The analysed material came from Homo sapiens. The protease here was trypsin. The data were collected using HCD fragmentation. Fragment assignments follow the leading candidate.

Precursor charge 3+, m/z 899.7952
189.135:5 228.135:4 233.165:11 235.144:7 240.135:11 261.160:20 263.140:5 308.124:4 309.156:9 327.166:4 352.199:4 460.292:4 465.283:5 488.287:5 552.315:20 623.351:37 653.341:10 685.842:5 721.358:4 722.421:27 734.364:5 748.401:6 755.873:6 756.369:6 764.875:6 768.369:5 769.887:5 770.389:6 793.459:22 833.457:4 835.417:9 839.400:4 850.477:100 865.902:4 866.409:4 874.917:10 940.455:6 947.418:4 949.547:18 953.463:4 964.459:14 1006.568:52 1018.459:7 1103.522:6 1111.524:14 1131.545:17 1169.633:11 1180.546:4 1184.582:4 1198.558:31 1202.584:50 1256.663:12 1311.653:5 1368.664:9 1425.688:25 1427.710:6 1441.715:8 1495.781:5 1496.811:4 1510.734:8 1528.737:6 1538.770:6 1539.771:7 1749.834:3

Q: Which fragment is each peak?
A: 850.48 [y(8)]; 1006.57 [y(10)]; 1202.58 [b(11)]; 623.35 [y(5)]; 722.42 [y(6)]; 793.46 [y(7)]; 552.32 [y(4)]; 949.55 [y(9)]; 1131.55 [b(10)]; 1256.66 [y(12)]; 1169.63 [y(11)]; 240.14 [int APA]; 653.34 [int PYHALA]; 874.92 [b(17)(2+)]; 1441.72 [b(14)]; 1510.73 [b(15)-18]; 1018.46 [b(9)]; 235.14 [a(2)]; 748.40 [y(15)(2+)]; 756.37 [b(15)-18(2+) isotope]; 1528.74 [b(15)]; 755.87 [b(15)-18(2+)]; 764.88 [b(15)(2+)]; 263.14 [b(2)]; 685.84 [b(13)(2+)]; 1495.78 [y(15)]; 465.28 [y(3)]; 189.14 [y(1)]; 352.20 [y(2)]; 947.42 [b(8)]; 308.12 [int SYG]; 327.17 [int PAAS]; 833.46 [y(8)-17]; 721.36 [b(14)(2+)]; 1184.58 [b(11)-18]; 228.14 [int VGA]

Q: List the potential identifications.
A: VYTADPYHALAPAASYGVGAVASLYR[Methyl] (prob. 99%)

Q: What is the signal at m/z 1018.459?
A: The m/z 1018.459 peak is b(9), meaning the first 9 residues (VYTADPYHA), charge 1+.